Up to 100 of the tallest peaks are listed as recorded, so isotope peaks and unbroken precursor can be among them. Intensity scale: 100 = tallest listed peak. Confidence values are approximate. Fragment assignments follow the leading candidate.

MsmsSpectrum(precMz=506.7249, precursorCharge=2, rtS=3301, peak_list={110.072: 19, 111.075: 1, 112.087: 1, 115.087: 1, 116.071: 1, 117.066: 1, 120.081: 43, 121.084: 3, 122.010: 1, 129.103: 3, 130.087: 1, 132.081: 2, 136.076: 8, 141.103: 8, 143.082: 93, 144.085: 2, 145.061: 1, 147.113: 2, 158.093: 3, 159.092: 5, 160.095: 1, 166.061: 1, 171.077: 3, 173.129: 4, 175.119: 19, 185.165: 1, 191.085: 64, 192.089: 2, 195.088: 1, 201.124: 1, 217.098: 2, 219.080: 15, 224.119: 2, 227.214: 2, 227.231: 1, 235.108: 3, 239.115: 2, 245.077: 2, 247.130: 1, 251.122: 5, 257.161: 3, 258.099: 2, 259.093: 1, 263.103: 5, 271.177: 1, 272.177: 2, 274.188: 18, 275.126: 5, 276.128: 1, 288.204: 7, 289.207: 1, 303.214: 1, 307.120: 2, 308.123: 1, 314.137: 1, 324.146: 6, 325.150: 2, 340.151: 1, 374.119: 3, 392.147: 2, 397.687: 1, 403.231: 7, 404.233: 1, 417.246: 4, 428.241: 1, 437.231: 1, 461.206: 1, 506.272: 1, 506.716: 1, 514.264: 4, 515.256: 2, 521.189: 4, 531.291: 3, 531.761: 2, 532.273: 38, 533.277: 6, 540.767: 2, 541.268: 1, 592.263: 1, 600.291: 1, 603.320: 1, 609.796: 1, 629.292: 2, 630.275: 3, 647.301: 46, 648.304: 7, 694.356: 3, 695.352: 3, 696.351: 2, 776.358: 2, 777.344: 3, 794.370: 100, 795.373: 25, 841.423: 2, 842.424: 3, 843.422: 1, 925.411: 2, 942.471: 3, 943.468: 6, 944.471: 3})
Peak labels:
m/z 175.119: y1 +R
m/z 274.188: y2 +V
m/z 403.231: y3 +E
m/z 532.273: y4 +E
m/z 647.301: y5 +D
m/z 794.370: y6 +F
m/z 397.687: y6^2
m/z 925.411: y7 +M
m/z 219.080: b2 +SM
m/z 158.093: y1-NH3
m/z 257.161: y2-NH3
m/z 514.264: y4-H2O
m/z 629.292: y5-H2O
m/z 630.275: y5-NH3
m/z 776.358: y6-H2O
m/z 777.344: y6-NH3
m/z 191.085: a2
m/z 235.108: internal FD-CO
m/z 245.077: internal DE
m/z 259.093: internal EE
m/z 263.103: internal FD
m/z 374.119: internal DEE
m/z 392.147: internal FDE
m/z 521.189: internal FDEE
m/z 112.087: imm. R-NH3
m/z 120.081: imm. F
m/z 121.084: imm. F iso1
m/z 192.089: a2 iso1
m/z 404.233: y3 iso1
m/z 533.277: y4 iso1
m/z 648.304: y5 iso1
m/z 795.373: y6 iso1
Possible peptides:
1) SMFDEEVR (0.99)
Mods: none | Monoisotopic mass: 1011.4331 Da | Explained intensity: 63% | Backbone bonds with an ion: 7 of 7 | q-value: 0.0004 | From protein: Lamin-B2 (lmnb2, B3DFN3) | Residues: 204-211 | Taxon: Danio rerio

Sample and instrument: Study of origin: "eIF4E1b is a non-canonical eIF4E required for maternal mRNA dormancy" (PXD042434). The sample derives from Danio rerio. Digestion protease: trypsin. Fragmentation | HCD.